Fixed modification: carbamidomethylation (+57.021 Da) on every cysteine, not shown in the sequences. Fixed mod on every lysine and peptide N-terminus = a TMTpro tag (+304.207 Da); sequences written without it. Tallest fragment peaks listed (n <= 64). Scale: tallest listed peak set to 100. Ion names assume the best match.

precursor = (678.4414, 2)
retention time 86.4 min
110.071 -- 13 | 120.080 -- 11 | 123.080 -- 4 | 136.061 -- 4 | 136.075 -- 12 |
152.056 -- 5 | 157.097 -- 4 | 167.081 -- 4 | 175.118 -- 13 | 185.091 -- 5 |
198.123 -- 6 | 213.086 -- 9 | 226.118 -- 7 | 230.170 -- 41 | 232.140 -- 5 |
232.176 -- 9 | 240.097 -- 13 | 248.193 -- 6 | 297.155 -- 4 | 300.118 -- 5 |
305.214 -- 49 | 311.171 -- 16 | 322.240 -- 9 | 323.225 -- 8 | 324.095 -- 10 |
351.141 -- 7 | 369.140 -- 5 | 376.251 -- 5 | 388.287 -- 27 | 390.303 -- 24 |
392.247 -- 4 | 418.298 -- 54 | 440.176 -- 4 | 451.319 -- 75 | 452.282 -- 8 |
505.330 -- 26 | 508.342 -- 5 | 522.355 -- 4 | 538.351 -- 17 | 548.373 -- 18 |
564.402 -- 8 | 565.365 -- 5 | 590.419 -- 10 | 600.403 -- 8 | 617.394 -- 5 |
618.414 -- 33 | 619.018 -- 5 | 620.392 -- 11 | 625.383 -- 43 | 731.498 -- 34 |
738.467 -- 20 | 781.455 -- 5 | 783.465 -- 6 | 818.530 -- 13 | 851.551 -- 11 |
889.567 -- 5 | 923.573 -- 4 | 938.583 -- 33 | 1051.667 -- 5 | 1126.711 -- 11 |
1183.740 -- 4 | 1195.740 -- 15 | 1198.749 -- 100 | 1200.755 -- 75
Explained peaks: {"y1": 451.319, "y2": 538.351, "y3": 625.383, "y4": 738.467, "y5": 851.551, "y6": 938.583, "b1": 418.298, "b2": 505.330, "b3": 618.414, "b4": 731.498, "b5": 818.530, "b3-H2O": 600.403, "a1": 390.303, "a3": 590.419, "tag ion": 305.214}
What it could be:
* ISLISSK	confident, 99%
Modified residues: only the fixed ones
Formula: C49[13C]14H112N10[15N]4O17
Error: +0.1 ppm
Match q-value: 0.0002
Taxon: Mus musculus
Residues the ladder does not order: none

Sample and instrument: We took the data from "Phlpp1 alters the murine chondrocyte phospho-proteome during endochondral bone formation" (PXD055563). The sample under study is from Mus musculus. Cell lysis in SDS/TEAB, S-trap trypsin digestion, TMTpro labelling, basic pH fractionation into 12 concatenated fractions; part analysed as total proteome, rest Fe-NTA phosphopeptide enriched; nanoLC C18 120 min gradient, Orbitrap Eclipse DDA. Recorded for this sample: material: chondrocytes; extract: phosphopeptide enriched (Fe-NTA); fraction: 11. Digestion was done with trypsin.